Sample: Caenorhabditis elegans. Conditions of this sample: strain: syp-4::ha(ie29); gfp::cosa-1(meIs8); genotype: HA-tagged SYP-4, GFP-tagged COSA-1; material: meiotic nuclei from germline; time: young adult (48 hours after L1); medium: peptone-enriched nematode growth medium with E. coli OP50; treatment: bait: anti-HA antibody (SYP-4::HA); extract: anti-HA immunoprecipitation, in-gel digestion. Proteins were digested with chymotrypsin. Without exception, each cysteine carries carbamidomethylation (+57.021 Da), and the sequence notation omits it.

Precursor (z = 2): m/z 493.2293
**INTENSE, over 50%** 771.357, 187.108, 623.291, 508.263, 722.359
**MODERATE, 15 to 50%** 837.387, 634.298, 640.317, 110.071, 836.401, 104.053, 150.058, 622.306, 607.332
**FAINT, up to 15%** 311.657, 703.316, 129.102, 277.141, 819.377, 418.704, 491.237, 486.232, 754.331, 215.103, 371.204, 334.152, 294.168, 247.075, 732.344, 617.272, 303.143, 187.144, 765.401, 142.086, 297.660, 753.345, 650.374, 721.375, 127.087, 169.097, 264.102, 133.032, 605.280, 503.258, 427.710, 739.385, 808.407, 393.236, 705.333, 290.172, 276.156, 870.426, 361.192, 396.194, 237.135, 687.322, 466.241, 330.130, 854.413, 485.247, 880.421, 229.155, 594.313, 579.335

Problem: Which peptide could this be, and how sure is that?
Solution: DVHRVDNM
ID confidence: very strong, 99%

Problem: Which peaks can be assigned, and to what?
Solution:
104.05,immonium M
110.07,immonium H
150.06,y1+
187.11,a2+
215.10,b2+
237.14,internal VH
247.08,y2-NH3+
264.10,y2+
294.17,internal HR
334.15,b3-H2O+
371.20,internal RVD
393.24,internal VHR
418.70,b7++
485.25,internal RVDN
491.24,b4-NH3+
508.26,b4+
579.34,a5+
607.33,b5+
617.27,y5-NH3+
634.30,y5+
705.33,b6-NH3+
722.36,b6+
753.35,y6-H2O+
754.33,y6-NH3+
771.36,y6+
808.41,a7+
819.38,b7-NH3+
836.40,b7+
870.43,y7+

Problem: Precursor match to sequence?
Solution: The m/z calculates to 493.2296, so the error is -0.7 ppm.

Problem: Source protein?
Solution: Nucleolar protein 56 (nol-56, Q21276), residues 163 to 170.

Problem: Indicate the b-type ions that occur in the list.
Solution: b2, b4, b5, b6 and b7.

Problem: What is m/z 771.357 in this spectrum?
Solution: You are looking at y6+ at m/z 771.357, which corresponds to the last 6 residues (HRVDNM), charge 1+.